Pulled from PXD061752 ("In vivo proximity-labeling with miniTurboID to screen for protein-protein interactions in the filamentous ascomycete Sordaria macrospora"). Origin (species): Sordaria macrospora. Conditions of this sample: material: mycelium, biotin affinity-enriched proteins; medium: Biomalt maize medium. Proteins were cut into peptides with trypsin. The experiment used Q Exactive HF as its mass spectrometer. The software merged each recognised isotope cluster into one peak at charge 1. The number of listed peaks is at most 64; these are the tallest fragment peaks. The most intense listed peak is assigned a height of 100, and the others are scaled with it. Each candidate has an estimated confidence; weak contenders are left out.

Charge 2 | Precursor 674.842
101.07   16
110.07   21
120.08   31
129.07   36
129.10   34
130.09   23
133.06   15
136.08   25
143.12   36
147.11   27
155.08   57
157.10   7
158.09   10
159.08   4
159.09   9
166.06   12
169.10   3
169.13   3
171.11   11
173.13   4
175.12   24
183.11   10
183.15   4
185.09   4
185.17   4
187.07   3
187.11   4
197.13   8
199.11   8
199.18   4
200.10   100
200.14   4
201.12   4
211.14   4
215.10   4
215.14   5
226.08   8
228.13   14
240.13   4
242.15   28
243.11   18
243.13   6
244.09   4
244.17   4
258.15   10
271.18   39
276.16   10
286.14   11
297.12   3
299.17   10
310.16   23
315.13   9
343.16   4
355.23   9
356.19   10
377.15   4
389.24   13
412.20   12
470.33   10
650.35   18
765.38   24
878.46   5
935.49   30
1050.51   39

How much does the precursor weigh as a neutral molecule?
First m/z − 1.00728, then × 2: 1347.669 Da.

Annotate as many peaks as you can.
101.07 a2, 120.08 Imm-F, 129.07 b2, 129.10 y1-H2O, 130.09 y1-NH3, 143.12 AV-CO internal, 147.11 y1, 171.11 AV internal, 187.11 VD-CO internal, 200.10 b3, 215.10 VD internal, 215.14 LE-CO internal, 228.13 GAV internal, 243.13 LE internal, 258.15 y2-H2O, 271.18 a4, 276.16 y2, 286.14 AVD internal, 299.17 b4, 343.16 GAVD internal, 377.15 DGGF internal, 389.24 y3, 650.35 y6, 765.38 y7, 878.46 y8, 935.49 y9, 1050.51 y10

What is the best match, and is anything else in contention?
AGAVDGLDGGFLEK
Confidence in the match: confident, 99%

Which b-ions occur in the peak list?
b2, b3 and b4.